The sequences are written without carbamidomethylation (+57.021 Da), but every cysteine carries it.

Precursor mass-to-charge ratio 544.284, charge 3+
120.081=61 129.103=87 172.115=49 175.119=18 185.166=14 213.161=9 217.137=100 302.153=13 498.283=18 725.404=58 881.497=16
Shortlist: {"MIGVFDSGVGGLSVHR": "90%"}
PTMs: none | Calculated mass: 1629.8297 Da | Matched intensity: 64% | Bond coverage: 5 of 15 | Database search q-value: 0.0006 | Source protein: Glutamate racemase (murI, A0A0H3CCL4) | Protein positions: 1-16 | Stretches of unproven order: M1-G3, V4-S7, G8-V9, G10-L12, S13-H15
Peak assignments: a2 (217.137), imm. F (120.081), y7 (725.404), y1 (175.119), y4 (498.283), y9 (881.497), b3 (302.153)

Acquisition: Species of origin: Caulobacter vibrioides. Experimental condition: strain: NA1000 derivative; material: cells; extract: anti-FLAG co-immunoprecipitation after formaldehyde crosslinking. Protein cleavage by trypsin. Instrument: Q Exactive Plus; fragmentation: HCD.